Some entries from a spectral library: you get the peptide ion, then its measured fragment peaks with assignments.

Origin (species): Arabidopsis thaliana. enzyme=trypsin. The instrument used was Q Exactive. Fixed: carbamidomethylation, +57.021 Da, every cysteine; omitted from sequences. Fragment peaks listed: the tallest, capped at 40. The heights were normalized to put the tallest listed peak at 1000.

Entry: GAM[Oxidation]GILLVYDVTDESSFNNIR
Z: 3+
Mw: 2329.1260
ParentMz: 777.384
mzs: [173.129, 175.119, 187.109, 197.129, 201.123, 217.082, 227.175, 279.097, 288.202, 318.150, 333.123, 344.165, 378.167, 382.208, 418.213, 446.207, 495.294, 516.289, 531.301, 559.292, 618.323, 663.359, 672.376, 680.964, 733.353, 750.390, 771.449, 779.416, 837.423, 839.418, 948.457, 966.468, 1081.493, 1182.541, 1184.533, 1281.606, 1342.614, 1343.597, 1396.621, 1397.645]
intensities: [126, 480, 77, 85, 148, 191, 135, 334, 209, 79, 186, 112, 225, 141, 314, 260, 125, 314, 165, 321, 146, 440, 241, 69, 118, 674, 145, 76, 1000, 116, 84, 692, 533, 855, 70, 122, 207, 79, 124, 83]
ann: ["VT-CO internal", "y1", null, null, "VT internal", "TD internal", "IL internal", "YD internal", "y2", "M[Oxidation]GI internal", "b4", null, "VYD internal", "b5-CH4SO", "a5", "b5", "b6-CH4SO", "y4", null, "b6", null, "y5", "b7", null, null, "y6", "b8", null, "y7", null, "y8-H2O", "y8", "y9", "y10", null, "y11", null, null, null, null]
Confidence: 0.99

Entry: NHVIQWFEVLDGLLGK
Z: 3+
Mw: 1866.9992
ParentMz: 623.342
mzs: [129.103, 130.065, 132.082, 136.076, 147.113, 159.092, 175.120, 183.149, 185.165, 187.071, 201.124, 204.135, 211.144, 225.044, 229.118, 235.083, 239.095, 252.109, 277.119, 286.140, 299.062, 317.220, 334.152, 351.178, 371.229, 399.224, 456.223, 464.264, 481.288, 487.326, 592.322, 602.353, 715.437, 750.411, 778.401, 814.503, 815.522, 925.499, 943.548, 1054.516]
intensities: [250, 273, 54, 99, 107, 840, 107, 90, 62, 87, 122, 422, 90, 114, 135, 195, 225, 880, 134, 488, 83, 429, 126, 1000, 103, 197, 54, 492, 58, 355, 746, 379, 442, 58, 424, 205, 52, 54, 200, 104]
ann: ["y1-H2O", null, null, null, "y1", "immonium W", null, null, null, null, "EV-CO internal", "y2", null, null, "EV internal", "b2-NH3", null, "b2", "FE internal", "LDG internal", null, "y3", "b3-NH3", "b3", null, "LDGL internal", null, "b4", null, "y5", "b5", "y6", "y7", "y13-H2O^2", "b6", "y8", null, null, "y9", "b8"]
Confidence: 0.99